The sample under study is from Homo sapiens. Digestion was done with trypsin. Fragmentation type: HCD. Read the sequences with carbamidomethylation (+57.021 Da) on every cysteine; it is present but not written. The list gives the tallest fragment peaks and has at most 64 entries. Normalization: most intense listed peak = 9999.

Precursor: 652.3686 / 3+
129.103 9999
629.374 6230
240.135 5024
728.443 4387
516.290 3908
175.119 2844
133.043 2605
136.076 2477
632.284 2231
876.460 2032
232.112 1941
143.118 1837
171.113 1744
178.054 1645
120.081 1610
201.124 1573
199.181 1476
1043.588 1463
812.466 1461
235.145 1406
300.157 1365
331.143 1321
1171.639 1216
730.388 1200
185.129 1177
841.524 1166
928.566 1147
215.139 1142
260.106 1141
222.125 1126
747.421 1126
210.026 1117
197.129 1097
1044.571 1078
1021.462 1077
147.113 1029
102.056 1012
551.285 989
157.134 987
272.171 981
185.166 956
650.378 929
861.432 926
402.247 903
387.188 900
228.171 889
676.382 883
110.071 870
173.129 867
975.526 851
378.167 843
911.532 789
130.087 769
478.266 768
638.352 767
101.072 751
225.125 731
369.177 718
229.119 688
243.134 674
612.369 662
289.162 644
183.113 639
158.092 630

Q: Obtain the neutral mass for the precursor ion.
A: The value is 1954.084 Da, the product of (m/z − 1.00728) and 3.

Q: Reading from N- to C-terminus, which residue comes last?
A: Arginine, i.e. R.

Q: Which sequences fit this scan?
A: EKEGIVKQDSLVINLNR
Est. probability: 99%

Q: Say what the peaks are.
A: 101.072 immonium Q, 102.056 a1, 158.092 y1-17, 175.119 y1, 240.135 b2-18, 289.162 y2, 300.157 int EGI, 369.177 b3-18, 387.188 b3, 402.247 y3, 516.290 y4, 629.374 y5, 638.352 b6-18, 650.378 y11(2+), 728.443 y6, 841.524 y7, 911.532 y8-17, 928.566 y8, 1043.588 y9, 1171.639 y10

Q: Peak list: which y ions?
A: y1, y2, y3, y4, y5, y6, y7, y8, y9, y10 and y11.

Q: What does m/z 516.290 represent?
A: The peak at m/z 516.290 comes from y4, that is, the last 4 residues (NLNR), charge 1+.

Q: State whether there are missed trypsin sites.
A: It contains 2, located after K2 and K7.